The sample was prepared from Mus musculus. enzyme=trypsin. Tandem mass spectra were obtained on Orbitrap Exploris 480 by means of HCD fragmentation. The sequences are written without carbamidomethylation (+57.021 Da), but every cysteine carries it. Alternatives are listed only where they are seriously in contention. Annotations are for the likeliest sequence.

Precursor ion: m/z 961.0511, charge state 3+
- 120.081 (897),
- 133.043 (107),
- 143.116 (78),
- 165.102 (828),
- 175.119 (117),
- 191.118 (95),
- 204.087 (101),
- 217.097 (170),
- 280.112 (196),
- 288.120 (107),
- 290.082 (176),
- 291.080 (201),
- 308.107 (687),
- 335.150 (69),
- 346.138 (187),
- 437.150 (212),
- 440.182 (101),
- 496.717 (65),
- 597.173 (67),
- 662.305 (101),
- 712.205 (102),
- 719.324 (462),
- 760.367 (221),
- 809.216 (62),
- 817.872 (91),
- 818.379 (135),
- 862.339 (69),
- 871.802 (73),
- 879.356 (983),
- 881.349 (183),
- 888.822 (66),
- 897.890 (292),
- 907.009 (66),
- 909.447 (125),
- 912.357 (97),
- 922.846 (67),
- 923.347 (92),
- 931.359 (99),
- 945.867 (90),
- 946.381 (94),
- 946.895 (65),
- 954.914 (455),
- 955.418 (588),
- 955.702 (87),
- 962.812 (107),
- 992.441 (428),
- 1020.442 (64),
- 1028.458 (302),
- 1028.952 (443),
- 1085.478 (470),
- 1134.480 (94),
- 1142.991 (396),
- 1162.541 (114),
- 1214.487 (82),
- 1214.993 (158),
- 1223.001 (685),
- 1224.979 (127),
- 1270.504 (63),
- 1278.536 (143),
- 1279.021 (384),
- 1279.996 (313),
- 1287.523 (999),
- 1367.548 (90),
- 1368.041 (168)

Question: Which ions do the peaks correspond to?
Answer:
120.08  imm(F)
133.04  imm(C(cam))
175.12  y1
280.11  a2
290.08  internal-CE
308.11  b2
335.15  y2
437.15  b3
440.18  y8(2+)
496.72  y9(2+)
597.17  b4
662.31  y6
712.21  b5
719.32  y7
760.37  y14(2+)
809.22  b6-17
817.87  y15(2+)
818.38  y15(2+)+i
862.34  y8-17
879.36  y8
888.82  b14(2+)
897.89  y16(2+)
954.91  y17(2+)
955.42  y17(2+)+i
992.44  y9
1028.46  y18(2+)
1028.95  y18(2+)+i
1085.48  y19(2+)
1134.48  y20-17(2+)
1142.99  y20(2+)
1162.54  y11
1214.49  y21-17(2+)
1214.99  y21-17(2+)+i
1223.00  y21(2+)
1278.54  y22-18(2+)
1279.02  y22-17(2+)
1287.52  y22(2+)
1367.55  y23(2+)
1368.04  y23(2+)+i

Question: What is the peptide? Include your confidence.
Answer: FCECDNFNCDRSNGLICGGNGVCR
Estimated confidence: confident